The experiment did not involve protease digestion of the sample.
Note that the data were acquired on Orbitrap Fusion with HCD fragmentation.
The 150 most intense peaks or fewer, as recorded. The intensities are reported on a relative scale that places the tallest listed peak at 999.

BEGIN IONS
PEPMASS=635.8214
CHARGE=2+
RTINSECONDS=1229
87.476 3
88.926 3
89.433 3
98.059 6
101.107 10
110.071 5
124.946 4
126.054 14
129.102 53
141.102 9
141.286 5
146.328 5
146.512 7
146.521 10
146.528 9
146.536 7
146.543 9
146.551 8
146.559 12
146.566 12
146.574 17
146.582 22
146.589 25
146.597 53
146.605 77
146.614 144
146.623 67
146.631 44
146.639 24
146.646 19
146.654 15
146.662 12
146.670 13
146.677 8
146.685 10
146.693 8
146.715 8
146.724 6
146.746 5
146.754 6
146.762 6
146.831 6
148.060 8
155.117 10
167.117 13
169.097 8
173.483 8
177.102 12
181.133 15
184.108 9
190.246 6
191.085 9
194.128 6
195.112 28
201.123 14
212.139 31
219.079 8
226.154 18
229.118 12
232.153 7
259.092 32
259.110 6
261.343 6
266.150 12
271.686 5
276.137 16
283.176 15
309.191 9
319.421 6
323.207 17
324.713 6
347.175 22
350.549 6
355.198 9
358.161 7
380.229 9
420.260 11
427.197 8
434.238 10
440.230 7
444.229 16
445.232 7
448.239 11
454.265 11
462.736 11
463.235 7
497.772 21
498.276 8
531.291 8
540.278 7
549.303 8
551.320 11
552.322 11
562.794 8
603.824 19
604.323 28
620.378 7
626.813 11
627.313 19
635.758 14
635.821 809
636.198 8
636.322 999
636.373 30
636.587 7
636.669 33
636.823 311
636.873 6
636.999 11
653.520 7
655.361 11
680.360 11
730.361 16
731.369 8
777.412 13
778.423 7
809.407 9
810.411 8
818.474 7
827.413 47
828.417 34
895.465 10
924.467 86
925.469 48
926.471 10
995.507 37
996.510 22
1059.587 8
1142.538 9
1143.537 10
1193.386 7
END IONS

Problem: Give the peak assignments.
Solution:
148.06	y1
730.36	y6
827.41	y7
924.47	y8
462.74	y8++
995.51	y9
1142.54	y10
276.14	b2
347.18	b3
444.23	b4
895.47	b8
448.24	b8++
497.77	b9++
259.09	y2-H2O
358.16	y3-H2O
809.41	y7-H2O
212.14	b2-CH4SO
259.11	b2-NH3
283.18	b3-CH4SO
380.23	b4-CH4SO
427.20	b4-NH3
1059.59	b10-CH4SO
101.11	a1
603.82	prec-CH4SO++
626.81	prec-H2O++
635.82	prec++
266.15	internal-APP
323.21	internal-PPK
355.20	internal-PKE
420.26	internal-PPPK
454.27	internal-PKEV
549.30	internal-PPPKE
551.32	internal-PPKEV
680.36	internal-PPKEVE
445.23	b4 isotope
463.24	y8++ isotope
498.28	b9++ isotope
604.32	prec-CH4SO++ isotope
636.32	prec++ isotope
731.37	y6 isotope
810.41	y7-H2O isotope
828.42	y7 isotope
925.47	y8 isotope
926.47	y8 2nd isotope
996.51	y9 isotope
1143.54	y10 isotope

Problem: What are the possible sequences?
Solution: KM(ox)APPPKEVEE (prob. 0.99)

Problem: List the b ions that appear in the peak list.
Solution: b2, b3, b4, b8 and b9.

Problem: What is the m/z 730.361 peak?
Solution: The ion y6 accounts for m/z 730.361: the last 6 residues (PKEVEE), charge 1+.

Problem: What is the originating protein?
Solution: Nucleolin (NCL, P19338), residues 16 to 26.

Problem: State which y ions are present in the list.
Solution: y1, y6, y7, y8, y9 and y10.